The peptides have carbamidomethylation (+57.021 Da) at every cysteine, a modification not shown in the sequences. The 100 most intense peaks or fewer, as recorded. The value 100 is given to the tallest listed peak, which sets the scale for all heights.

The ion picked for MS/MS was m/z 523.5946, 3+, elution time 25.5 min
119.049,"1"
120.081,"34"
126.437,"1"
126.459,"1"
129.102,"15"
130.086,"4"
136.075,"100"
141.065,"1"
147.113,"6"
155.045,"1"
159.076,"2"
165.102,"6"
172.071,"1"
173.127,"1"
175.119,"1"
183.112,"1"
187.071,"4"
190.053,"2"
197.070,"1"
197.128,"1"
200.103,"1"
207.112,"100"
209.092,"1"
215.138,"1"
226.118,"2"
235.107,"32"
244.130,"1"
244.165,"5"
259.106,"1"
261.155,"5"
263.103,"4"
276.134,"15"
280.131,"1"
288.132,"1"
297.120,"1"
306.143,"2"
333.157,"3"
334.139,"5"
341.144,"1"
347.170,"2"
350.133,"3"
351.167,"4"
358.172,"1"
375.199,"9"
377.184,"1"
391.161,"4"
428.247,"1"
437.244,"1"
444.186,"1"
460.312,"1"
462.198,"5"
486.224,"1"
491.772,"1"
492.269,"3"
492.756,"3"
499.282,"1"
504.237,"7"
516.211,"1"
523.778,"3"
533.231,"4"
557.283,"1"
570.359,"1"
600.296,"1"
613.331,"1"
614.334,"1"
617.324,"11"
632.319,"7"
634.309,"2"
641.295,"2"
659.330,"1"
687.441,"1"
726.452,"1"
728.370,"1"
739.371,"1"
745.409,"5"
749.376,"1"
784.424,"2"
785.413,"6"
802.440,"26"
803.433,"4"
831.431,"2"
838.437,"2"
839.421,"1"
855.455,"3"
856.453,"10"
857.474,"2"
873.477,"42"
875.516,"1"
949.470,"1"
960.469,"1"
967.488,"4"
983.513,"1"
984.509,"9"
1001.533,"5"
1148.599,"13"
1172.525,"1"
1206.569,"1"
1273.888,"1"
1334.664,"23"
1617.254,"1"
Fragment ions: 147.113 y1+ +K | 261.155 y2+ +N | 375.199 y3+ +N | 504.237 y4+ +E | 617.324 y5+ +L | 745.409 y6+ +K | 802.440 y7+ +G | 873.477 y8+ +A | 437.244 y8++ | 1001.533 y9+ +Q | 1148.599 y10+ +F | 632.319 y11++ +D | 1334.664 y12+ +A | 749.376 y13++ +Y | 235.107 b2+ +AY | 306.143 b3+ +A | 129.102 y1-H2O+ | 130.086 y1-NH3+ | 244.130 y2-NH3+ | 358.172 y3-NH3+ | 486.224 y4-H2O+ | 600.296 y5-NH3+ | 784.424 y7-H2O+ | 785.413 y7-NH3+ | 855.455 y8-H2O+ | 856.453 y8-NH3+ | 983.513 y9-H2O+ | 984.509 y9-NH3+ | 492.269 y9-H2O++ | 492.756 y9-NH3++ | 659.330 y12-NH3++ | 288.132 b3-H2O+ | 207.112 a2+ | 159.076 int(AD-CO) | 187.071 int(AD) | 200.103 int(QA) | 263.103 int(DF) | 276.134 int(FQ) | 334.139 int(ADF) | 347.170 int(FQA) | 350.133 int(YAD) | 391.161 int(DFQ) | 428.247 int(GKLE) | 462.198 int(ADFQ) | 120.081 imm F | 136.075 imm Y
Candidates:
- AYADFQAGKLENNK: 99%
Elemental formula: C69H105N19O23; Monoisotopic mass: 1567.7631 Da; Precursor mass error: -0.7 ppm; From protein: Phosphoribosylglycinamide formyltransferase (SMACR_01524, A0A8S8ZE10); Location: 154-167; Organism: Sordaria macrospora; Order not fixed by the main ion series: none

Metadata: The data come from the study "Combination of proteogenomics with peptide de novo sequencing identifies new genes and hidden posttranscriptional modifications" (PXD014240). The sample material stems from Sordaria macrospora. The sample: strain: R19027 (wild type); genotype: wild type; genome: PRJNA391581; material: mycelium; time: 7 days; medium: BMM liquid medium; method: trypsin digestion, pH 8. Proteolysis: trypsin.